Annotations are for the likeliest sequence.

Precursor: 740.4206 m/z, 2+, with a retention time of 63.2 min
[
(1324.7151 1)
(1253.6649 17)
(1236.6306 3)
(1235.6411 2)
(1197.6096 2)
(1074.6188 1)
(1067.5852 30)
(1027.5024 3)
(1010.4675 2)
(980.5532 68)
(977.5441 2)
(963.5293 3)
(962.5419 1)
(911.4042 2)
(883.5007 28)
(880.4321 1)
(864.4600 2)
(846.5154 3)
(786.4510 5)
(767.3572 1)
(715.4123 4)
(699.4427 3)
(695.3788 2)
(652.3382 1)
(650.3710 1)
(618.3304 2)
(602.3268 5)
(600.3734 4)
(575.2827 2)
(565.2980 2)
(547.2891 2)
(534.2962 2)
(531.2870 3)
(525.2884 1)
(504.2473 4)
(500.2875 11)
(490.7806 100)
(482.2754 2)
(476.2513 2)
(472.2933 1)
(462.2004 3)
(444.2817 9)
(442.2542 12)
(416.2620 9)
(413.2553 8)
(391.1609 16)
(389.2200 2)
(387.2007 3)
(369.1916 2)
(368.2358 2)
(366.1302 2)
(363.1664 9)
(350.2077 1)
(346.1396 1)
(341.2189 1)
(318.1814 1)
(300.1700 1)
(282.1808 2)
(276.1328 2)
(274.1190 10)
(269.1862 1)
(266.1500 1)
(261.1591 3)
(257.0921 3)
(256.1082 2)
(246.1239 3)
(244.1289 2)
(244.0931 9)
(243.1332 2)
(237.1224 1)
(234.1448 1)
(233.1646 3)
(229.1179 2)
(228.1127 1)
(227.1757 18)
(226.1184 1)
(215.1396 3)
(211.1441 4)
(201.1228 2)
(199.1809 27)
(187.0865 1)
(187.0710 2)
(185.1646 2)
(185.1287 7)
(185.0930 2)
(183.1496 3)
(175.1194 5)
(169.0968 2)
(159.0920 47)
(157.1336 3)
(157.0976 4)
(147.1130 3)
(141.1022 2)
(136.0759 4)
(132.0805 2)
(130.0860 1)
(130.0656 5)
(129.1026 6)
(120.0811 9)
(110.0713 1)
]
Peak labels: 175.1194 y1 | 416.2620 y3 | 531.2870 y4 | 602.3268 y5 | 715.4123 y6 | 786.4510 y7 | 883.5007 y8 | 442.2542 y8^2 | 980.5532 y9 | 490.7806 y9^2 | 1067.5852 y10 | 534.2962 y10^2 | 1253.6649 y11 | 227.1757 b2 | 413.2553 b3 | 500.2875 b4 | 962.5419 y9-H2O | 963.5293 y9-NH3 | 525.2884 y10-H2O^2 | 1236.6306 y11-NH3 | 618.3304 y11-H2O^2 | 482.2754 b4-H2O | 199.1809 a2 | 472.2933 a4 | 141.1022 int(PA-CO) | 157.0976 int(SP-CO) | 157.1336 int(AL-CO) | 169.0968 int(PA) | 185.0930 int(SP) | 185.1287 int(AL) | 187.0710 int(AD) | 201.1228 int(DI-CO) | 229.1179 int(DI) | 246.1239 int(WS-CO) | 256.1082 int(WS-H2O) | 266.1500 int(PPA) | 274.1190 int(WS) | 282.1808 int(PAL) | 300.1700 int(IW) | 369.1916 int(IWS-H2O) | 387.2007 int(IWS) | 565.2980 int(PPALAD) | 159.0920 imm. W
Proposed peptides:
1) LIWSPPALADIQR (very strong)
Mods: none
Molecular formula: C69H110N18O18
Monoisotopic mass: 1478.8245 Da
Mass error: +1.4 ppm
Share of listed intensity explained: 74%
Bond coverage: 10 of 12
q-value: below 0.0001
Source protein: Type II toxin-antitoxin system RelE/ParE family toxin (GPY51_19230, A0A6L9JTC2)
Position in protein: 4-16
Order taken from the database: I11-Q12

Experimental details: Sample from Photorhabdus laumondii. The digesting enzyme was trypsin. What were the spectra measured on? Q Exactive.